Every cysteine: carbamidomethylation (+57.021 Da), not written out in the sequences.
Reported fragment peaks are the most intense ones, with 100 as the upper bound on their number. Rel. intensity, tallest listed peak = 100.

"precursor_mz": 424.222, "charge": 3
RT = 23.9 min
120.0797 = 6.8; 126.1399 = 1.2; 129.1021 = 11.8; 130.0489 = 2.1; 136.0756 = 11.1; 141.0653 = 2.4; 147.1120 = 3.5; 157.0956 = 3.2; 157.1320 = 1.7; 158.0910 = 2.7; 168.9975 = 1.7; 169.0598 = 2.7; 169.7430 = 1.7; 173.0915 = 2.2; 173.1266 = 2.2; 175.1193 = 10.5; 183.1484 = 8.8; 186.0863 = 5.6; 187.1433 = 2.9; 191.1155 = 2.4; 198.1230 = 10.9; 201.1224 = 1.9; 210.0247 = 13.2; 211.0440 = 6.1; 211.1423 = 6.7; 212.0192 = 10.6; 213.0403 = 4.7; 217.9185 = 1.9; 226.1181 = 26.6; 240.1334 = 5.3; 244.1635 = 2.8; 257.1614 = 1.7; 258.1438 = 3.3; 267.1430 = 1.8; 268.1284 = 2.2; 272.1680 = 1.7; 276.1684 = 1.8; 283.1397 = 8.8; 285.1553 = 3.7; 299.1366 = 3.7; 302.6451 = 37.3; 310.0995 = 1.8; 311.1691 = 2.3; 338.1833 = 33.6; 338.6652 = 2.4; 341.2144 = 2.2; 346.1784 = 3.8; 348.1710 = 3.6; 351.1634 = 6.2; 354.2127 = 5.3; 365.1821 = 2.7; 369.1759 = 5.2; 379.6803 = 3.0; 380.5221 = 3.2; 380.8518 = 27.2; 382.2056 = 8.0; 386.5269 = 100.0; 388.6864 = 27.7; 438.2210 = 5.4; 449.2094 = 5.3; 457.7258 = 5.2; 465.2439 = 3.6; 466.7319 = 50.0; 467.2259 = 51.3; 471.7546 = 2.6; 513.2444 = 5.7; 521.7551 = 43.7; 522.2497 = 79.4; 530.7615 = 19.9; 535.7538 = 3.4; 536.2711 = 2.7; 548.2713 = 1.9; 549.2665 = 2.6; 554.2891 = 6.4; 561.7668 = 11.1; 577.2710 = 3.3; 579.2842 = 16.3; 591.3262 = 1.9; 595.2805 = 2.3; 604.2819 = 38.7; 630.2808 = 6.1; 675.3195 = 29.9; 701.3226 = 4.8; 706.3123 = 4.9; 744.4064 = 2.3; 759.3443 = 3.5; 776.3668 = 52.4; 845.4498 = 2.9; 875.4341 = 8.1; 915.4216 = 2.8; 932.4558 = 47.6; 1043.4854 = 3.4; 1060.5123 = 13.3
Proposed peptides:
1) LPQGVTAHEYR, probability 99%
Modifications: none; Chemical formula: C56H87N17O17; Calculated monoisotopic mass: 1269.6466 Da; Intensity explained: 80%; Bond coverage: 10 of 10; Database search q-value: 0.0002; Neutral mass: 1269.644 Da; Order taken from the database: none
Interpreted peaks:
  129.1021 internal-GV-CO
  136.0756 immonium Y
  157.0956 internal-GV
  158.0910 y1-NH3
  173.0915 internal-TA
  173.1266 internal-VT-CO
  175.1193 y1
  183.1484 a2
  186.0863 internal-QG
  198.1230 internal-PQ-CO
  201.1224 internal-VT
  211.1423 b2
  226.1181 internal-PQ
  240.1334 internal-GVT-H2O
  258.1438 internal-GVT
  283.1397 internal-PQG
  285.1553 internal-QGV
  302.6451 y4(2+)
  338.1833 y2
  379.6803 y6-H2O(2+)
  382.2056 internal-PQGV
  386.5269 y10(3+)
  388.6864 y6(2+)
  438.2210 y7(2+)
  449.2094 y3-H2O
  457.7258 y8-H2O(2+)
  466.7319 y8(2+)
  467.2259 y3
  521.7551 y9-H2O(2+)
  522.2497 y9-NH3(2+)
  530.7615 y9(2+)
  554.2891 internal-PQGVTA
  579.2842 y10(2+)
  604.2819 y4
  675.3195 y5
  759.3443 y6-NH3
  776.3668 y6
  875.4341 y7
  915.4216 y8-NH3
  932.4558 y8
  1043.4854 y9-NH3
  1060.5123 y9

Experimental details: Protease used: trypsin. Fragment spectra were generated by HCD and measured on LTQ Orbitrap Elite.